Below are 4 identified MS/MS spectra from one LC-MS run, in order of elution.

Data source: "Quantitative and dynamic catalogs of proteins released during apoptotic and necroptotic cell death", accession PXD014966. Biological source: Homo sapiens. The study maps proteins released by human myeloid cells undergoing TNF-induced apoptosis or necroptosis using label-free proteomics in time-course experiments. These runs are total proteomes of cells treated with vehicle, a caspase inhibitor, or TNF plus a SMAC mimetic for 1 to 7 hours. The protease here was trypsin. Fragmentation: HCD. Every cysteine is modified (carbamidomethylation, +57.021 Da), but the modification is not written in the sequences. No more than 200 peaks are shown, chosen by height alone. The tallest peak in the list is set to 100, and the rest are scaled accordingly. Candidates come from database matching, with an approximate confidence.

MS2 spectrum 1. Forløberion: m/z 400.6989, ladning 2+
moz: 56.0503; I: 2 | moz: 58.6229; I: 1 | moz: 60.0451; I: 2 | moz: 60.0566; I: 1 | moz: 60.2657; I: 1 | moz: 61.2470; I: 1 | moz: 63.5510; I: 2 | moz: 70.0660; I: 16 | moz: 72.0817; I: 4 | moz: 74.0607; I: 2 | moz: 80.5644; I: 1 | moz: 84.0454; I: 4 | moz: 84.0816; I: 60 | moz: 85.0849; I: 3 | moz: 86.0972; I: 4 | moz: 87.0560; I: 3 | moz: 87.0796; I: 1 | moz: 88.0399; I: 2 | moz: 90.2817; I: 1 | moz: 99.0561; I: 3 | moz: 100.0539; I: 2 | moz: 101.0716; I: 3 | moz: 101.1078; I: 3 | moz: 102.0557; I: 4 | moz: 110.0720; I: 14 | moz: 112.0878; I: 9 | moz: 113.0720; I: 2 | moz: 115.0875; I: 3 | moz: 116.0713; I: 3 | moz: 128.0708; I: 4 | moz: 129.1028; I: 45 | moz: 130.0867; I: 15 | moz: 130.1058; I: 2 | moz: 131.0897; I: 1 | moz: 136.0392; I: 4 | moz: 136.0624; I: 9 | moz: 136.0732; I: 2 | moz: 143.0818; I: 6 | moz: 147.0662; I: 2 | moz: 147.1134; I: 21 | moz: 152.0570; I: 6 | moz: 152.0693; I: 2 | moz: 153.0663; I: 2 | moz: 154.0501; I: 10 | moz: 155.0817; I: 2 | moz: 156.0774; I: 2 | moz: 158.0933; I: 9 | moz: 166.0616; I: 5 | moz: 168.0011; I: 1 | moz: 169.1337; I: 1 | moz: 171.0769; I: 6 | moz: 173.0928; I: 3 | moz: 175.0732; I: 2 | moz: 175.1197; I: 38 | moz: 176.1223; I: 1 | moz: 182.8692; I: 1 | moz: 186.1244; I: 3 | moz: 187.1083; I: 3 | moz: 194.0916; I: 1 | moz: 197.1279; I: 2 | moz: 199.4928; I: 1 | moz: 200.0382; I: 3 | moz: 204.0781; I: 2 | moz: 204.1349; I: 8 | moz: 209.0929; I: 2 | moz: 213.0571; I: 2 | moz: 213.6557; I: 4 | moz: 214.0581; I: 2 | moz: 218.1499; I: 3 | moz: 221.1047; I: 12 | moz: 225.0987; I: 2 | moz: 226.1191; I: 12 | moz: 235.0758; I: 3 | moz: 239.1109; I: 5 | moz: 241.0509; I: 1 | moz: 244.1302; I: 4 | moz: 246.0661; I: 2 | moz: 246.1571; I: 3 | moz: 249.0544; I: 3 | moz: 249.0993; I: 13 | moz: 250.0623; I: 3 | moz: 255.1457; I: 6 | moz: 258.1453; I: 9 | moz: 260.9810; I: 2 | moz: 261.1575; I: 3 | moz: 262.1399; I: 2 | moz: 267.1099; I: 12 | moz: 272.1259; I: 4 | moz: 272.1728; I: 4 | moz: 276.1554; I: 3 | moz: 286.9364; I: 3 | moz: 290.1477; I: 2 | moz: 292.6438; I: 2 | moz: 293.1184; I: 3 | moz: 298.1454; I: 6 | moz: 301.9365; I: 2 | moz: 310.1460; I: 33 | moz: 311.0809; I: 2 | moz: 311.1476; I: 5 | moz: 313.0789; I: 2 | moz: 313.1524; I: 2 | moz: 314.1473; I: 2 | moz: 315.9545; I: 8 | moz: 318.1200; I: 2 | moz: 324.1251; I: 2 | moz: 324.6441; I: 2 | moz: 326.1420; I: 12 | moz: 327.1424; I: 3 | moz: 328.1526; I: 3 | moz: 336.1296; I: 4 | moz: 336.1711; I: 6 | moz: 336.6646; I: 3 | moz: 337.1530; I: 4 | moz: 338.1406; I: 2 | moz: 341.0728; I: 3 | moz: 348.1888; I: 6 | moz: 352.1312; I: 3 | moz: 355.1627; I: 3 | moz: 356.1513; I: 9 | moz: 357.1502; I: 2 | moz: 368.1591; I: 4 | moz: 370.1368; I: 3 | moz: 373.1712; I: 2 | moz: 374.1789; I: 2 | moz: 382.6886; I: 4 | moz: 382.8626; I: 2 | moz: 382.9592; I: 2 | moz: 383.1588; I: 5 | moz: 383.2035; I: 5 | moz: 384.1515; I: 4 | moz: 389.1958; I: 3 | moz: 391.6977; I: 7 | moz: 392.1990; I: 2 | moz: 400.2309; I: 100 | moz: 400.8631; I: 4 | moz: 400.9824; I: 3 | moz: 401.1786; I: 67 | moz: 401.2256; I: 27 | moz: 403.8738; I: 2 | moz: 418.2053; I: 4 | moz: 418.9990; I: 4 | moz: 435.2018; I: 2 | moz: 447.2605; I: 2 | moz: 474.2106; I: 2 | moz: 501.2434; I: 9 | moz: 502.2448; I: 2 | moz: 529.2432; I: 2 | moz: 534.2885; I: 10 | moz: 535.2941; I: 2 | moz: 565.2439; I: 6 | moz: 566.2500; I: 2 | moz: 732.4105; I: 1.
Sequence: EHSVSNK
Estimated confidence: 0.95
Lower-ranked matches: none found
Monoisotopic mass: 799.3824 Da; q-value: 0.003
Ion assignments: 60.05 = S immonium, 72.08 = V immonium, 84.05 = E-H2O immonium, 84.08 = K-NH3 immonium, 85.08 = K-NH3 immonium M+1, 87.06 = N immonium, 101.11 = K immonium, 102.06 = a1, 110.07 = H immonium, 129.10 = y1-H2O, 130.09 = y1-NH3, 130.11 = y1-H2O M+1, 131.09 = y1-NH3 M+1, 147.11 = y1, 239.11 = a2, 244.13 = y2-NH3, 249.10 = b2-H2O, 261.16 = y2, 267.11 = b2, 326.14 = a3, 327.14 = a3 M+1, 336.13 = b3-H2O, 348.19 = y3, 391.70 = precursor-H2O^2, 392.20 = precursor-H2O^2 M+1, 435.20 = b4-H2O, 447.26 = y4, 534.29 = y5, 535.29 = y5 M+1

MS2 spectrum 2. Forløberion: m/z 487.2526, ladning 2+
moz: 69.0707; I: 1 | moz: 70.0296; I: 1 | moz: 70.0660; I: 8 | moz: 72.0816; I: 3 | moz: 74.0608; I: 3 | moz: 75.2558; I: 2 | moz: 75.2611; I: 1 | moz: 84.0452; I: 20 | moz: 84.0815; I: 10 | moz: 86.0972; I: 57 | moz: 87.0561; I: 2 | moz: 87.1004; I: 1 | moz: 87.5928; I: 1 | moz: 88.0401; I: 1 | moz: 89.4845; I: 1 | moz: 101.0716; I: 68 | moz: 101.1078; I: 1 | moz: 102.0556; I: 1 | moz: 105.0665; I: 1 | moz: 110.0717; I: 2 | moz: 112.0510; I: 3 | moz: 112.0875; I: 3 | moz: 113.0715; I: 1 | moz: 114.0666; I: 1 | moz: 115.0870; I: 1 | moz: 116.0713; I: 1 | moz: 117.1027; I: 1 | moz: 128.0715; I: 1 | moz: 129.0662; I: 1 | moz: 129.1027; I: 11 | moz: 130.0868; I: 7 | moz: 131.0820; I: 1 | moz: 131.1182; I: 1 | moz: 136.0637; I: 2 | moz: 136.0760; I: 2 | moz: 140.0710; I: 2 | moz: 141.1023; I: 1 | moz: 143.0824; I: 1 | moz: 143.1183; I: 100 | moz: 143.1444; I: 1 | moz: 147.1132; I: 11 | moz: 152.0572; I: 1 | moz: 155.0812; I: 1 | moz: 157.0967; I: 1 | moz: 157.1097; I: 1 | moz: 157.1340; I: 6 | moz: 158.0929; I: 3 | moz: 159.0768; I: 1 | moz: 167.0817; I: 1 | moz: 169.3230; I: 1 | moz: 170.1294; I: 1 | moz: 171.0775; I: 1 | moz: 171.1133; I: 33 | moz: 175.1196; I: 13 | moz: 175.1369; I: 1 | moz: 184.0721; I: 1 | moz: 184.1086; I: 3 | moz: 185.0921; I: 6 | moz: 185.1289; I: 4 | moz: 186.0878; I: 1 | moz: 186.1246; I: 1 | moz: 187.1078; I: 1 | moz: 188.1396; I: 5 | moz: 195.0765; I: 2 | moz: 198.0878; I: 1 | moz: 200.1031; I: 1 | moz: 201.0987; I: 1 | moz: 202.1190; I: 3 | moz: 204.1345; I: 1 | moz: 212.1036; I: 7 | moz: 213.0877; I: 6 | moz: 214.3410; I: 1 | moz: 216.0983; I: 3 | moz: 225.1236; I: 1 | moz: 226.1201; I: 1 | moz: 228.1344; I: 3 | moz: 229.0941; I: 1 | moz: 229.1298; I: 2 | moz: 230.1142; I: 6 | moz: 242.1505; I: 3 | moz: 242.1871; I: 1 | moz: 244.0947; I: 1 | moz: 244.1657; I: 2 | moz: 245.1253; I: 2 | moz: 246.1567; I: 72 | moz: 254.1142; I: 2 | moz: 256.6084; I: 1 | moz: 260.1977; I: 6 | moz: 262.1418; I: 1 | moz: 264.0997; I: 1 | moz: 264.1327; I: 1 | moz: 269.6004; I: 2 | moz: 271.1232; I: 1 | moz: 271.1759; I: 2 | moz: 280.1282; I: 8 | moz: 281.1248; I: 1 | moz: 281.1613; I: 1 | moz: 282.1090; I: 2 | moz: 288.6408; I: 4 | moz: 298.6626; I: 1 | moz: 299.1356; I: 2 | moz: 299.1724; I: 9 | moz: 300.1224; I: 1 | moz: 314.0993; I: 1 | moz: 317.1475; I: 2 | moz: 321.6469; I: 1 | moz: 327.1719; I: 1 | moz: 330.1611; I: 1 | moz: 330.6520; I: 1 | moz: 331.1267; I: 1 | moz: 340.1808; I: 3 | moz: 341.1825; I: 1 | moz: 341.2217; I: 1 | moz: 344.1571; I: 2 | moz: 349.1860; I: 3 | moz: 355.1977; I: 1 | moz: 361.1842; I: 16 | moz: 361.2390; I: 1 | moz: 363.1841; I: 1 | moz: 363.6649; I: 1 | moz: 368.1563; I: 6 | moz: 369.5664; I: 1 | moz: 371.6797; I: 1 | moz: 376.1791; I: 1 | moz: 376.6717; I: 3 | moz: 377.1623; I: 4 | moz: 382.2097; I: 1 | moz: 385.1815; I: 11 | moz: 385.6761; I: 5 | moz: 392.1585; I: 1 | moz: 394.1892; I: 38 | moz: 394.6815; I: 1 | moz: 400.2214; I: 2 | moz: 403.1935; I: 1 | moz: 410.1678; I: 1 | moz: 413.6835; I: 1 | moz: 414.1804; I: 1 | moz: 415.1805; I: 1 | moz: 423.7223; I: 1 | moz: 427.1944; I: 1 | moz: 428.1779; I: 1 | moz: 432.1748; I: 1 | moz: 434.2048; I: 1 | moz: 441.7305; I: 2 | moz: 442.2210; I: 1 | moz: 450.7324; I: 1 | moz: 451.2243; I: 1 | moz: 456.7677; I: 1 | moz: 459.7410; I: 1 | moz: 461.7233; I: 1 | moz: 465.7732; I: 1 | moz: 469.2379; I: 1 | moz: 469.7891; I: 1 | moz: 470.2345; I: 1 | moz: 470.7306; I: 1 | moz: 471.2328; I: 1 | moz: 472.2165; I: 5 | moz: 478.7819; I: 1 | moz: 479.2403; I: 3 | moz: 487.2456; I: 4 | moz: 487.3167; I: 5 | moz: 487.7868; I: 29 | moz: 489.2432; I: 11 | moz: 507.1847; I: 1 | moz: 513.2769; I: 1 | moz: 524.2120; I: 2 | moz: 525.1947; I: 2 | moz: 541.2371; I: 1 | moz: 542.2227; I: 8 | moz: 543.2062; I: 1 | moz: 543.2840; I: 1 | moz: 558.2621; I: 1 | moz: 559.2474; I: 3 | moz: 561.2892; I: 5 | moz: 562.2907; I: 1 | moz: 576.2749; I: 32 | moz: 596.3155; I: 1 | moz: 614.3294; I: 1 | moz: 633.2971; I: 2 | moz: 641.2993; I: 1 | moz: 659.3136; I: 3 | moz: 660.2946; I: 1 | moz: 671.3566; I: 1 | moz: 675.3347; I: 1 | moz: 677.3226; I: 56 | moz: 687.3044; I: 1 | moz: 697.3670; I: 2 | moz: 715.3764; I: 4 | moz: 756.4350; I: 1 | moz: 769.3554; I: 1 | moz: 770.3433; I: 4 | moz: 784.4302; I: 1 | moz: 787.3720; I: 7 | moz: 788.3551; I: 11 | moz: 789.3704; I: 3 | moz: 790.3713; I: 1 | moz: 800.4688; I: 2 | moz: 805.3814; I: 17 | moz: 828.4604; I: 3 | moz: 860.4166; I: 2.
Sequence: IANNPTTDK
Estimated confidence: 0.90
Lower-ranked matches: none found
Monoisotopic mass: 972.4876 Da; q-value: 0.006
Ion assignments: 70.07 = P immonium, 74.06 = T immonium, 84.08 = K-NH3 immonium, 86.10 = L/I immonium, 87.06 = N immonium, 87.10 = L/I immonium M+1, 88.04 = D immonium, 101.11 = K immonium, 129.10 = y1-H2O, 130.09 = y1-NH3, 147.11 = y1, 157.13 = a2, 185.13 = b2, 262.14 = y2, 271.18 = a3, 281.16 = b3-H2O, 299.17 = b3, 363.18 = y3, 543.28 = y5-H2O, 561.29 = y5, 562.29 = y5 M+1, 675.33 = y6, 789.37 = y7, 790.37 = y7 M+1, 860.42 = y8

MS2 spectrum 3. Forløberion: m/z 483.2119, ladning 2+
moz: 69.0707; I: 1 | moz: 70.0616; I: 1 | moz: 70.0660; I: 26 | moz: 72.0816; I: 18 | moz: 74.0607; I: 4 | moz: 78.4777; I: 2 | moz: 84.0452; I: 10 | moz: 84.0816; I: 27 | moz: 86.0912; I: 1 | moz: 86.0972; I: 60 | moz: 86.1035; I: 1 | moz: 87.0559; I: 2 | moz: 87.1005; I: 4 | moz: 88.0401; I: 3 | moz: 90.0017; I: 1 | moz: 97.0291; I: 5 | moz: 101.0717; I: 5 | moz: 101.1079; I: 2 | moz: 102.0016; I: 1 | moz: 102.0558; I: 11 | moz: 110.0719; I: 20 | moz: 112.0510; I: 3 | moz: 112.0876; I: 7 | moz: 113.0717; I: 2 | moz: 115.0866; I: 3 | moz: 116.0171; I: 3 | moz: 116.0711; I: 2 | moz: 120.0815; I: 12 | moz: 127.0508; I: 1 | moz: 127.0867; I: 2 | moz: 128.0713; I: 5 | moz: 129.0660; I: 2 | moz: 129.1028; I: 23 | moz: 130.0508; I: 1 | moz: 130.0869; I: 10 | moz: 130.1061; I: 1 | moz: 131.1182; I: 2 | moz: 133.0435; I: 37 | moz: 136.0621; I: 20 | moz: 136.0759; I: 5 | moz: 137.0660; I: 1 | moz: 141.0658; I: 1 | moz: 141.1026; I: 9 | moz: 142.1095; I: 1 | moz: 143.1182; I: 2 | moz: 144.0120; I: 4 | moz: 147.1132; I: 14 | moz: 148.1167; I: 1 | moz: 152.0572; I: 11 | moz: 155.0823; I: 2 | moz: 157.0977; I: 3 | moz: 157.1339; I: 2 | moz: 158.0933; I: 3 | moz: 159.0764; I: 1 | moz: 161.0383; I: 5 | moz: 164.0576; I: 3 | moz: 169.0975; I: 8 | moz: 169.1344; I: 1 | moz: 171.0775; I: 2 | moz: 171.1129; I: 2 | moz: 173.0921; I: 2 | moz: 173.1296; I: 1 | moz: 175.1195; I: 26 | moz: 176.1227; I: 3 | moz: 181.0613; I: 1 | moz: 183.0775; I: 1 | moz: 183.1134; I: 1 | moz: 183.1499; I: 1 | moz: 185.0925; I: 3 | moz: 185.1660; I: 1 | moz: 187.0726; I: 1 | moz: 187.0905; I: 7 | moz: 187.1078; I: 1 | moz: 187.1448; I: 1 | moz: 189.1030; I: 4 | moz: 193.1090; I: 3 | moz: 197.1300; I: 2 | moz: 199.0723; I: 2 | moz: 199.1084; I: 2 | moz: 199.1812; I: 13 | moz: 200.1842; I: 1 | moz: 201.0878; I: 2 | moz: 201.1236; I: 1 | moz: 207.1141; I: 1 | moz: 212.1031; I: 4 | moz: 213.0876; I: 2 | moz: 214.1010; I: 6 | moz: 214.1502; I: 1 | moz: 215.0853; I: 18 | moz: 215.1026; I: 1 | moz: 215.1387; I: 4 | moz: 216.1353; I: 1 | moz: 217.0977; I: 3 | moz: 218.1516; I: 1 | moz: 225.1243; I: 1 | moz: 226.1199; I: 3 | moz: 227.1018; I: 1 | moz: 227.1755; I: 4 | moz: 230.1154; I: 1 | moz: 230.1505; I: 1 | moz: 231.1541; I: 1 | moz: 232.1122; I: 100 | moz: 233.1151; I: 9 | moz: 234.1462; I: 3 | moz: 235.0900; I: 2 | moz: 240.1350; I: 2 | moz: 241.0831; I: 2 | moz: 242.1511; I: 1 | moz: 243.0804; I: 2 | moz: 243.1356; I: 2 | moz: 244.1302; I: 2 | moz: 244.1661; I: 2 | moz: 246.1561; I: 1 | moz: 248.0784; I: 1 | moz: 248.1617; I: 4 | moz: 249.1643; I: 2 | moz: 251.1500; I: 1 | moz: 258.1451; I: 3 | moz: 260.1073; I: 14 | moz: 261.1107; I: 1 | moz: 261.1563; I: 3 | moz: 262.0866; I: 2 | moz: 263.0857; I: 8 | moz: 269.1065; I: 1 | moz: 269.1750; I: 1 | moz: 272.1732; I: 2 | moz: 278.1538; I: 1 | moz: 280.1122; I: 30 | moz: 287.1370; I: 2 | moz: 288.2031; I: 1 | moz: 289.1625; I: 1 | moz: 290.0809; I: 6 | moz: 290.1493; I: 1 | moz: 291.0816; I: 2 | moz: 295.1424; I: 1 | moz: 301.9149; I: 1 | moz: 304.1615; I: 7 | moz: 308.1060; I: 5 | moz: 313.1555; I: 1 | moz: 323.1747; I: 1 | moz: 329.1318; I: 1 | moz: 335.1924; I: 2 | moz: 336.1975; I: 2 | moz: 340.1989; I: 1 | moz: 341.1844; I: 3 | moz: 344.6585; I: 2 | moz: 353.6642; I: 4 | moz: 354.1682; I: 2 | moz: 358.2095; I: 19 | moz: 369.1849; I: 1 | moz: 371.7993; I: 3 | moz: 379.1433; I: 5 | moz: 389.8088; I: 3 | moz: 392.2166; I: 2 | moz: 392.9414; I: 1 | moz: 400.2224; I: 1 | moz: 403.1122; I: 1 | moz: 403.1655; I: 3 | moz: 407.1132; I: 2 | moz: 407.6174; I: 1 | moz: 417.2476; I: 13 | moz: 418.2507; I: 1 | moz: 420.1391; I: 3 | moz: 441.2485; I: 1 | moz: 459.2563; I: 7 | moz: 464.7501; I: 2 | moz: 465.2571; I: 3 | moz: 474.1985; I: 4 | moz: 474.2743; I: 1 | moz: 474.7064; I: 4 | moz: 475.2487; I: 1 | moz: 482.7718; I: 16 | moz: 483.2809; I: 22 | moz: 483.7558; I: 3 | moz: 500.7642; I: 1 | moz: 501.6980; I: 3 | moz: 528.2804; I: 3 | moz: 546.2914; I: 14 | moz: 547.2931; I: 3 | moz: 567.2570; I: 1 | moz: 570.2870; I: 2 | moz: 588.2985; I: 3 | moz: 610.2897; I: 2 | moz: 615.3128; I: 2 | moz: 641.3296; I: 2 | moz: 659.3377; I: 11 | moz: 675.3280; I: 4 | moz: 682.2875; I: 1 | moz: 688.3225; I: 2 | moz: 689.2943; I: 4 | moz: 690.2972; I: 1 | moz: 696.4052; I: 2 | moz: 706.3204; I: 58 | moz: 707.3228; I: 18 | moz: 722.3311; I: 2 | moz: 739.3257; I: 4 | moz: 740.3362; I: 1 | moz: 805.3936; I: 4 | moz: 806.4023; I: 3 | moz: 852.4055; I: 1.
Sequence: CVCEIER
Estimated confidence: 0.99
Lower-ranked matches: none found
Monoisotopic mass: 964.4106 Da; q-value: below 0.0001
Ion assignments: 72.08 = V immonium, 84.05 = E-H2O immonium, 86.10 = L/I immonium, 87.10 = L/I immonium M+1, 102.06 = E immonium, 112.09 = R-NH3 immonium, 133.04 = a1, 158.09 = y1-NH3, 175.12 = y1, 176.12 = y1 M+1, 215.14 = internal EI-CO, 225.12 = internal EI-H2O, 232.11 = a2, 233.12 = a2 M+1, 243.14 = internal EI, 260.11 = b2, 261.11 = b2 M+1, 262.09 = internal CE-CO, 287.14 = y2-NH3, 290.08 = internal CE, 291.08 = internal CE M+1, 304.16 = y2, 344.66 = y5-H2O^2, 353.66 = y5^2, 354.17 = y5^2 M+1, 400.22 = y3-NH3, 403.17 = internal CEI, 417.25 = y3, 418.25 = y3 M+1, 420.14 = b3, 474.71 = precursor-NH3^2, 528.28 = y4-H2O, 546.29 = y4, 547.29 = y4 M+1, 689.29 = y5-NH3, 690.30 = y5-NH3 M+1, 706.32 = y5, 707.32 = y5 M+1, 805.39 = y6, 806.40 = y6 M+1

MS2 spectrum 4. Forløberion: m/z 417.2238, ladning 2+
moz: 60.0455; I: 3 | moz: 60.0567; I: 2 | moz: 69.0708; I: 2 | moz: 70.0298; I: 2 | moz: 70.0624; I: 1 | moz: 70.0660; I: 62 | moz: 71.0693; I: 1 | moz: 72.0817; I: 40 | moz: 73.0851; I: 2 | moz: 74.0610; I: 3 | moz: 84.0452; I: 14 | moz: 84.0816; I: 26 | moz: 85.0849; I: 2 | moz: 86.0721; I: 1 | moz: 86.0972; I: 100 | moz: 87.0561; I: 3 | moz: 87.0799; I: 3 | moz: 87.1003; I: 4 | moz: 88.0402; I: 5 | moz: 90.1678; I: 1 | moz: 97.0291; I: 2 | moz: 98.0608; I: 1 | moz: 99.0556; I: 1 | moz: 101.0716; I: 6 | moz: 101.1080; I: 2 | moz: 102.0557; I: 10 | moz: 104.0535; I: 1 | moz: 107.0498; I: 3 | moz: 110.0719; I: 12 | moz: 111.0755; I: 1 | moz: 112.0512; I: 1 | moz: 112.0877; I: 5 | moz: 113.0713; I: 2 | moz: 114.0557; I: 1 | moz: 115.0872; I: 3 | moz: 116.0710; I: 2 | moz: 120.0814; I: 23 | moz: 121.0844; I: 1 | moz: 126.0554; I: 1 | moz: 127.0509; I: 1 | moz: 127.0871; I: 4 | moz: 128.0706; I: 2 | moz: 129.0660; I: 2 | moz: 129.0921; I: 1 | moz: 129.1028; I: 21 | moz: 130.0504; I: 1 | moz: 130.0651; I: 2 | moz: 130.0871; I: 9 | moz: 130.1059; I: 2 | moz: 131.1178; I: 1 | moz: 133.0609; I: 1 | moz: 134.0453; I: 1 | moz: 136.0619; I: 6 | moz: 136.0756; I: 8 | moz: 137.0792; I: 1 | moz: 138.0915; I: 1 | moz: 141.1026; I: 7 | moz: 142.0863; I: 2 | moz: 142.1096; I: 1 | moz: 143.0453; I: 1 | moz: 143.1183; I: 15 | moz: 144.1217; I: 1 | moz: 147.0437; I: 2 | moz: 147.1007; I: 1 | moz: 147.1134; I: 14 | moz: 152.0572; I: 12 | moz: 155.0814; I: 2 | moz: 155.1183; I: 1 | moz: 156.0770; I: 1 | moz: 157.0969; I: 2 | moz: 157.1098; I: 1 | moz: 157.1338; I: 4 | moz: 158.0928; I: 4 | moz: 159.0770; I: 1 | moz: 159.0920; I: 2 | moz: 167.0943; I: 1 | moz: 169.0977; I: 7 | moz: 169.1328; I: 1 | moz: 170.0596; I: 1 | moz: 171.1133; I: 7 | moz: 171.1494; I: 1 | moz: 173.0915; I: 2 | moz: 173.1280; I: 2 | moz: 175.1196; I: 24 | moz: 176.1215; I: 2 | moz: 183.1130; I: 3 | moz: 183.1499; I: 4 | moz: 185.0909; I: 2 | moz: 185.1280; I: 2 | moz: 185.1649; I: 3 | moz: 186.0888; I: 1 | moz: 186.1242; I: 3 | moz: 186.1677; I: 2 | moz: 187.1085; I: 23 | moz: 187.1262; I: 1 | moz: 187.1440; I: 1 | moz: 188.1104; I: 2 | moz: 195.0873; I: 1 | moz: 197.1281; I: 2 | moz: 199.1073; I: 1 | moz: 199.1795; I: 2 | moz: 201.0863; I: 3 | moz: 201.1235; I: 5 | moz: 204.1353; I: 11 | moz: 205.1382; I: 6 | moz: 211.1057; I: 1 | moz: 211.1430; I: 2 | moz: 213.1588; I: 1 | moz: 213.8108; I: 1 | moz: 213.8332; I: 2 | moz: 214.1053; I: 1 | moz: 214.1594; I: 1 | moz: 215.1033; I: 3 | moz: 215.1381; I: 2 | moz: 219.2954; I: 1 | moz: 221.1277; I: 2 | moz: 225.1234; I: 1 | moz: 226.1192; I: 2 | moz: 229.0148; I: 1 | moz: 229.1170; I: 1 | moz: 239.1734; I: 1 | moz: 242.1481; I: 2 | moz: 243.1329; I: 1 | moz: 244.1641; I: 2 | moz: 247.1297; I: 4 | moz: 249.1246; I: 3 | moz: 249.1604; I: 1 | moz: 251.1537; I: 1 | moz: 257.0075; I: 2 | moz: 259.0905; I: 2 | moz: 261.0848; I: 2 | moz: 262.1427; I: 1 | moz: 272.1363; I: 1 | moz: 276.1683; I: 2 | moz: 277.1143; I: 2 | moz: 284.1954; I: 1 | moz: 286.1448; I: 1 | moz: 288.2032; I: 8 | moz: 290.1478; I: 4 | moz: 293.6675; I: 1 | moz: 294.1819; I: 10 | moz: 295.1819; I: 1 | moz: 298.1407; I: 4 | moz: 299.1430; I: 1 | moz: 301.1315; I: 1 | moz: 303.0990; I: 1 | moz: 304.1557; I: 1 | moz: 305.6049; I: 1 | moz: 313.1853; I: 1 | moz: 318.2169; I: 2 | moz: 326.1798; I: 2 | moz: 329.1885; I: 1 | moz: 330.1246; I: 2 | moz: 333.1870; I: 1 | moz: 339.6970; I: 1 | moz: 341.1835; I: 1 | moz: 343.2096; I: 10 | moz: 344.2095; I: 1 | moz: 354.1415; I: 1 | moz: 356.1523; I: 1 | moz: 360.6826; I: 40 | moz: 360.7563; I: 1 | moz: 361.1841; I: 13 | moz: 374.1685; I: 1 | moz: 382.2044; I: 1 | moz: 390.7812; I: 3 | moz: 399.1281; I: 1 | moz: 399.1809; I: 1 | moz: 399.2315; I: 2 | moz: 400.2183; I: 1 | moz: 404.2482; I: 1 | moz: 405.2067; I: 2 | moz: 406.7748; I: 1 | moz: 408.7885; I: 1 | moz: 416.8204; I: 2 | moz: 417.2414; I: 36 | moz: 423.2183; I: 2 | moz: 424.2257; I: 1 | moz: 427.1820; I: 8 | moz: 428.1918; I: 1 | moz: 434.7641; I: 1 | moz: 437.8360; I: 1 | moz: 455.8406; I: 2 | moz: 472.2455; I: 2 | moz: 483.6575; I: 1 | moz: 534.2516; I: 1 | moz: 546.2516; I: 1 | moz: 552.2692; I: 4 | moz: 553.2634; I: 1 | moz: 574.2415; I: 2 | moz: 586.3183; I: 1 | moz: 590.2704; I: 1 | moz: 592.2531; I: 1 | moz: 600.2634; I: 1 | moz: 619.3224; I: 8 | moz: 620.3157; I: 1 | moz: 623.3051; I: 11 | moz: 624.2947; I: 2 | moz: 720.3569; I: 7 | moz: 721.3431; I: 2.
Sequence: LPAEEFK
Estimated confidence: 0.99
Lower-ranked matches: none found
Monoisotopic mass: 832.4331 Da; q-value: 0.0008
Ion assignments: 70.07 = P immonium, 71.07 = P immonium M+1, 84.05 = E-H2O immonium, 84.08 = K-NH3 immonium, 85.08 = K-NH3 immonium M+1, 86.10 = L/I immonium, 87.10 = L/I immonium M+1, 101.11 = K immonium, 102.06 = E immonium, 120.08 = F immonium, 121.08 = F immonium M+1, 129.10 = y1-H2O, 130.09 = y1-NH3, 147.11 = y1, 183.15 = a2, 211.14 = b2, 294.18 = y2, 295.18 = y2 M+1, 298.14 = internal PAE, 299.14 = internal PAE M+1, 360.68 = y6^2, 361.18 = y6^2 M+1, 427.18 = internal PAEE, 534.25 = y4-H2O, 552.27 = y4, 623.31 = y5, 720.36 = y6